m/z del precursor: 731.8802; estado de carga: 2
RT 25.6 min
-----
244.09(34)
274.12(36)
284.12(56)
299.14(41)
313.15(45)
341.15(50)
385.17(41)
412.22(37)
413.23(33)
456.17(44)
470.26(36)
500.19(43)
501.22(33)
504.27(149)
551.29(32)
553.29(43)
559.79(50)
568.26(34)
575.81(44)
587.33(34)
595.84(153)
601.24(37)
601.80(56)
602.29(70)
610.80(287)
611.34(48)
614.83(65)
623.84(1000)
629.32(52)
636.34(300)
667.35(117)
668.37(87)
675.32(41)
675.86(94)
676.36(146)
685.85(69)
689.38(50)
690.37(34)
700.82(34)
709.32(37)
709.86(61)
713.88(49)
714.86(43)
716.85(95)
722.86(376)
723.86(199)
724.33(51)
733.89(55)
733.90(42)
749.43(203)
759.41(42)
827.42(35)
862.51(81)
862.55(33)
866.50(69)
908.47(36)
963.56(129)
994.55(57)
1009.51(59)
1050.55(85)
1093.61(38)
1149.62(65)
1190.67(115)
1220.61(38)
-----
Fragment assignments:
| m/z | ion |
|---|---|
| 636.34 | y5 |
| 749.43 | y6 +I |
| 862.51 | y7 +I |
| 963.56 | y8 +T |
| 1149.62 | y10 +GE |
| 623.84 | y11^2 +P |
| 667.35 | y12^2 +S |
| 500.19 | b5 |
| 601.24 | b6 +T |
| 827.42 | b8 +II |
| 614.83 | y11-18^2 |
| 722.86 | precursor-18^2 |
| 284.12 | int(PGE) |
| 385.17 | int(PGET) |
| 611.34 | int(PGETII) |
Rank 1: ESPGETIIFEGRK
How sure: 0.99
Error: -0.3 ppm
Bonds covered: 7 of 12

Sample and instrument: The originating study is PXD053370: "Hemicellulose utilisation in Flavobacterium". The sample was sourced from Flavobacterium sp. F52. Protein cleavage by trypsin. The peptides were measured on Orbitrap Fusion.